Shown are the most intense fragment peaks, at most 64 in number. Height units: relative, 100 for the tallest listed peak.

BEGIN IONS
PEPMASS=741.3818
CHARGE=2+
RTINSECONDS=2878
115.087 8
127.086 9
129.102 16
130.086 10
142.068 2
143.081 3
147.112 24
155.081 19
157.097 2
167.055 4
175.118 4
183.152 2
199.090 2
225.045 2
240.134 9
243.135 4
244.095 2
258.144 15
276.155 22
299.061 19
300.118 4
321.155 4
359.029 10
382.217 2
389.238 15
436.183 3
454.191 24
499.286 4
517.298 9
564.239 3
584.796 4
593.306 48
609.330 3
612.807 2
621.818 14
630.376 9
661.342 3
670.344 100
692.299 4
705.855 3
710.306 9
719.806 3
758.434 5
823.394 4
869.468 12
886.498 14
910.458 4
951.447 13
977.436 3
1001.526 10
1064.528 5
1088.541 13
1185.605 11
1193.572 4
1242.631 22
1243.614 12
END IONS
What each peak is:
147.112,y1
276.155,y2
389.238,y3
517.298,y4
630.376,y5
758.434,y6
886.498,y7
1001.526,y8
1088.541,y9
1185.605,y10
593.306,y10²⁺
1242.631,y11
621.818,y11²⁺
670.344,y12²⁺
705.855,y13²⁺
143.081,b2
240.134,b3
129.102,y1-H2O
130.086,y1-NH3
258.144,y2-H2O
499.286,y4-H2O
869.468,y7-NH3
584.796,y10-NH3²⁺
612.807,y11-H2O²⁺
661.342,y12-H2O²⁺
115.087,a2
127.086,internal PG-CO
155.081,internal PG
243.135,internal IE
300.118,internal PSD
454.191,internal PGPSD
Ranking: {"AAPGPSDQQLQIEK": "99%"}
Chemical formula: C63H104N18O23
Theoretical neutral mass: 1480.7522 Da
Explained intensity: 79%
Bond coverage: 13 of 13
Organism: Saccharomyces cerevisiae
Neutral mass: 1480.749 Da

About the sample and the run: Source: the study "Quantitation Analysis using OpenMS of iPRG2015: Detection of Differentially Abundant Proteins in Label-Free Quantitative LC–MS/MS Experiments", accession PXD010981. Sample origin: Saccharomyces cerevisiae. Recorded for this sample: strain: S288c (ATCC 204508); material: tryptic digest of whole cells with spiked-in protein digests; spike-in mixture: sample 1. Proteins were digested with trypsin. Data were collected with HCD fragmentation on Q Exactive.